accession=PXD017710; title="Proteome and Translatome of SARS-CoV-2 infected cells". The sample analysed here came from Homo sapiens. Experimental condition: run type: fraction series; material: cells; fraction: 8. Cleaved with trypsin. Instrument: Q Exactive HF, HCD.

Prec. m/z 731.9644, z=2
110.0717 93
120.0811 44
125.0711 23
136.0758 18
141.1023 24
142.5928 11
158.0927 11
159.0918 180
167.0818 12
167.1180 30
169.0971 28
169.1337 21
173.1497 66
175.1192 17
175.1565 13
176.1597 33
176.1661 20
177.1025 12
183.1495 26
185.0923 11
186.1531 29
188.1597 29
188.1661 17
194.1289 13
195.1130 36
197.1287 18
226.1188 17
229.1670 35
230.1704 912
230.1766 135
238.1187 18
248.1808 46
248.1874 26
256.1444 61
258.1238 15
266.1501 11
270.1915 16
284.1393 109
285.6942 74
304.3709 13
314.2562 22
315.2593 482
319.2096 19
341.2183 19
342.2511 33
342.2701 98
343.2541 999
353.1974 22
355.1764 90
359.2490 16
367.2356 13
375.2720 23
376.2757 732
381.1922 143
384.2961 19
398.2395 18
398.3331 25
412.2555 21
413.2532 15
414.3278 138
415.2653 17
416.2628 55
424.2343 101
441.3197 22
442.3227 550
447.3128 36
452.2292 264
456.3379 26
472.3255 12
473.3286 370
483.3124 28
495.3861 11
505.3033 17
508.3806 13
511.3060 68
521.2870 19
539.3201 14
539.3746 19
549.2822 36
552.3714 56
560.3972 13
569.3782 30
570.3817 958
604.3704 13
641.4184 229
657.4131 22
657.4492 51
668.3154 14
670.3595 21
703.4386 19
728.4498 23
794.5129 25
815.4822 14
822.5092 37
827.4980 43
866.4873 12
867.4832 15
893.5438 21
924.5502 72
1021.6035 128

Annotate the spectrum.
376.2757 = y1; 473.3286 = y2; 570.3817 = y3; 641.4184 = y4; 827.4980 = y5; 924.5502 = y6; 1021.6035 = y7; 511.3060 = y7++; 343.2541 = b1; 442.3227 = b2; 539.3746 = b3; 822.5092 = b5; 893.5438 = b6; 359.2490 = y1-NH3; 552.3714 = y3-H2O; 315.2593 = a1; 414.3278 = a2; 794.5129 = a5; 141.1023 = internal AP-CO; 167.1180 = internal PP-CO; 169.0971 = internal AP; 169.1337 = internal VP-CO; 195.1130 = internal PP; 197.1287 = internal VP; 256.1444 = internal PW-CO; 258.1238 = internal WA; 266.1501 = internal APP; 284.1393 = internal PW; 355.1764 = internal PWA; 381.1922 = internal PPW; 452.2292 = internal PPWA; 549.2822 = internal PPWAP; 159.0918 = imm. W; 230.1704 = cleaved tag

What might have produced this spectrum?
(tmt)-IVPPWAPPK(tmt), probability 0.99

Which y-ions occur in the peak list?
y1, y2, y3, y4, y5, y6 and y7.

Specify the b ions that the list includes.
b1, b2, b3, b5 and b6.

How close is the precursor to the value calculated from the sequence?
Error +2.0 ppm vs. calculated m/z 731.9630.

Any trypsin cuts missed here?
Missed sites: 0.